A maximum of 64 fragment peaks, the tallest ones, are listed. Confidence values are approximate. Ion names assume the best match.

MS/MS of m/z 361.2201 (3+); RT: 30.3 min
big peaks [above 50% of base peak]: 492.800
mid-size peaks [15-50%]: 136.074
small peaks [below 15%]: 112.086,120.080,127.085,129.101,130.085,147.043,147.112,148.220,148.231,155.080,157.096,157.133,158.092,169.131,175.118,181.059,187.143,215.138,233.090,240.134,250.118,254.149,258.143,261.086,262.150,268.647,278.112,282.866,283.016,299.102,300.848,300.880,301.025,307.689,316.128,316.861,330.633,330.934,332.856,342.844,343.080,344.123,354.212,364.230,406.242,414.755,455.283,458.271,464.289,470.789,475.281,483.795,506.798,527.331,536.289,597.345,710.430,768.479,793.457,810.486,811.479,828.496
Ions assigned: y1 +R 175.118, y2 +S 262.150, y4 +PV 458.271, y5^2+ +R 307.689, y6^2+ +I 364.230, y7 +T 828.496, y7^2+ 414.755, y8^2+ +V 464.289, y9^2+ +G 492.800, b2 +PG 155.080, b3 +V 254.149, y1-NH3 158.092, y5-NH3 597.345, y6-NH3 710.430, y7-H2O 810.486, y7-NH3 811.479, y7-NH3^2+ 406.242, y8-H2O^2+ 455.283, y9-H2O^2+ 483.795, a2 127.085, internal GV-CO 129.101, internal GV 157.096, internal TI-CO 187.143, internal TI 215.138, internal GVT-H2O 240.134, internal GVT 258.143, Imm-R-NH3 112.086
Proposed peptide: PGVTIRPVSR
Probability correct: 0.99
Theoretical neutral mass: 1080.6404 Da
Error: -1.8 ppm
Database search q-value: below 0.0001
Precursor neutral mass: 1080.638 Da
Stretches of unproven order: P7-V8

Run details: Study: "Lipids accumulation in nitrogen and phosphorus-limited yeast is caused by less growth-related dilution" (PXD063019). Species listed for the study: Yarrowia lipolytica and Rhodotorula toruloides. Sample conditions: strain: IFO0880; material: cells; method: label-free data-dependent acquisition, Orbitrap Fusion Lumos. Digestion was done with trypsin. Fragmentation technique: HCD.